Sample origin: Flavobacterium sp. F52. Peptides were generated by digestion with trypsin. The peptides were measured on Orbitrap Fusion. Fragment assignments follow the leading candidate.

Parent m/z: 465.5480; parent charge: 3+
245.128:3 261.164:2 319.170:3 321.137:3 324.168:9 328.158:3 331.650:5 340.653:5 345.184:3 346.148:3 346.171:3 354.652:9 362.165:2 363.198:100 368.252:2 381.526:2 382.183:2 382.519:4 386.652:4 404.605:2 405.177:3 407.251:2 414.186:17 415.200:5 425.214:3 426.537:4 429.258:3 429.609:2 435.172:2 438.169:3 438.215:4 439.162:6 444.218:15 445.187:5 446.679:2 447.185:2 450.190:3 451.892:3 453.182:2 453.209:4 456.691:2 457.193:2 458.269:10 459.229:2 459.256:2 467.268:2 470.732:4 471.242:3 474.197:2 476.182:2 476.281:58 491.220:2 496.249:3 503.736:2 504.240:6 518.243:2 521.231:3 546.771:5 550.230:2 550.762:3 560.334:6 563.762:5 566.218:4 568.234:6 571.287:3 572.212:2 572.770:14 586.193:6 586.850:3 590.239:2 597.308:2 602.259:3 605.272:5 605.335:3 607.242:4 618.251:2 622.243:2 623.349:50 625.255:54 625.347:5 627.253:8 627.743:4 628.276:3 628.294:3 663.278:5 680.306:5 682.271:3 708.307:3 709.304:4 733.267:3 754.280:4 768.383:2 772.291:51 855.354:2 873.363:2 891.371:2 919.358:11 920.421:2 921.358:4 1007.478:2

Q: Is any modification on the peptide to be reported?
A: Yes. Modification entry: oxidation on M7.

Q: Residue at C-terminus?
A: Arginine (R).

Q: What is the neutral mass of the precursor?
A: 1393.622 Da, where the mass equals 3 times (m/z − 1.00728).

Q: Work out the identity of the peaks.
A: 324.17 [b3], 345.18 [y3-H2O], 346.17 [y3-NH3], 363.20 [y3], 386.65 [b7(2+)], 425.21 [a4], 444.22 [precursor-CH4SO(3+)], 453.21 [b4], 458.27 [y4-H2O], 459.26 [y4-NH3], 476.28 [y4], 550.23 [b5-H2O], 568.23 [b5], 605.34 [y5-H2O], 607.24 [b6-H2O], 623.35 [y5], 625.26 [b6], 754.28 [b7-H2O], 772.29 [b7], 919.36 [b8], 1007.48 [y9-CH4SO]

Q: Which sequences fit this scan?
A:
1. SVHEDGM[Oxidation]FLTSR, probability 99%